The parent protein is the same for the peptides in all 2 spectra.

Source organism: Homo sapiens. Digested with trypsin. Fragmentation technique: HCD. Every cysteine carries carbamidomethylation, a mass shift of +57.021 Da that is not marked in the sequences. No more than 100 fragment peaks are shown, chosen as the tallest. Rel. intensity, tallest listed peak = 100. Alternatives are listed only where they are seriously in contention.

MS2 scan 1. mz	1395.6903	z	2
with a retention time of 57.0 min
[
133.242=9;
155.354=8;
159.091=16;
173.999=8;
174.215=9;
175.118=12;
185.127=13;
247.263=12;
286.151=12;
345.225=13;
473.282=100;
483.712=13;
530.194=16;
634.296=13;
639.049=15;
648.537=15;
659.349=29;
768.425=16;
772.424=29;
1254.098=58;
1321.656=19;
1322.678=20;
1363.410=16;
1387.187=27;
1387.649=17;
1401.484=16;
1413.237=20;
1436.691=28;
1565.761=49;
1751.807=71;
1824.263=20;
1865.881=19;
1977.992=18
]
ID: AIVWNNDLLWEDYEEKLADQAVR (prob. 99%)
Matched peaks:
m/z 159.091: immonium W
m/z 175.118: y1
m/z 185.127: b2
m/z 286.151: int. VW
m/z 345.225: y3
m/z 473.282: y4
m/z 530.194: int. WNND
m/z 659.349: y6
m/z 772.424: y7
m/z 1254.098: y20++
m/z 1321.656: y11
m/z 1387.187: parent-NH3++
m/z 1436.691: y12
m/z 1565.761: y13
m/z 1751.807: y14
m/z 1977.992: y16

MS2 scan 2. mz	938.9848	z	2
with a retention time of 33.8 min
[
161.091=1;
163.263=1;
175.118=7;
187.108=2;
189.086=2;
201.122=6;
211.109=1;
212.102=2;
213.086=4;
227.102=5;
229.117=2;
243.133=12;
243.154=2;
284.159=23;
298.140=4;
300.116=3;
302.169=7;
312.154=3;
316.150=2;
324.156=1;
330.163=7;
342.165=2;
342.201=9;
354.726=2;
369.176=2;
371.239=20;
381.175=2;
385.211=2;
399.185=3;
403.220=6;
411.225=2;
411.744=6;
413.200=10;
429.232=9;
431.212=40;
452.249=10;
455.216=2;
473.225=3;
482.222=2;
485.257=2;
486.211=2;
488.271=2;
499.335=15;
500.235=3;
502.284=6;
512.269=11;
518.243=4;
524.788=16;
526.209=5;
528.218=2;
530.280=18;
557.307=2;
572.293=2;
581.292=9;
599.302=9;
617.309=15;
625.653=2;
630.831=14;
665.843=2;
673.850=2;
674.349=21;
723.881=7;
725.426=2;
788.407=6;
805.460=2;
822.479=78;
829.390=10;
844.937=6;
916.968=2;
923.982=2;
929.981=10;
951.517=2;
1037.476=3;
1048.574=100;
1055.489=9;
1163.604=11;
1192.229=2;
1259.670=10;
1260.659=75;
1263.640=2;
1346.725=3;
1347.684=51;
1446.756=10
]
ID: TSLEVSPN(deam)PEPPEKPVR (prob. 99%)
Matched peaks:
m/z 161.091: a2
m/z 175.118: y1
m/z 187.108: int. VS
m/z 189.086: b2
m/z 201.122: int. SL
m/z 211.109: int. EV-H2O
m/z 213.086: int. PN(deam)
m/z 227.102: int. PE
m/z 229.117: int. EV
m/z 243.133: int. LE
m/z 284.159: b3-H2O
m/z 298.140: int. EVS-H2O
m/z 300.116: int. SPN(deam)
m/z 302.169: b3
m/z 312.154: int. SLE-H2O
m/z 316.150: int. EVS
m/z 324.156: int. PEP
m/z 330.163: int. SLE
m/z 342.201: int. LEV
m/z 371.239: y3
m/z 399.185: int. VSPN(deam)
m/z 403.220: a4
m/z 413.200: b4-H2O
m/z 429.232: int. SLEV
m/z 431.212: b4
m/z 452.249: int. PPEK
m/z 499.335: y4
m/z 502.284: a5
m/z 512.269: b5-H2O
m/z 524.788: y9++
m/z 530.280: b5
m/z 599.302: b6-H2O
m/z 617.309: b6
m/z 630.831: y11++
m/z 674.349: y12++
m/z 723.881: y13++
m/z 725.426: y6
m/z 788.407: y14++
m/z 805.460: y7-NH3
m/z 822.479: y7
m/z 829.390: b8
m/z 844.937: y15++
m/z 929.981: parent-H2O++
m/z 951.517: y8
m/z 1037.476: b10-H2O
m/z 1048.574: y9
m/z 1055.489: b10
m/z 1163.604: y10
m/z 1260.659: y11
m/z 1347.684: y12
m/z 1446.756: y13

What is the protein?
Bridging integrator 2 (BIN2, Q9UBW5).

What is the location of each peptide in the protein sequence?
AIVWNNDLLWEDYEEKLADQAVR (101-123), TSLEVSPNPEPPEKPVR (461-477).

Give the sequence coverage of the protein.
40 of the 565 residues, or 7%.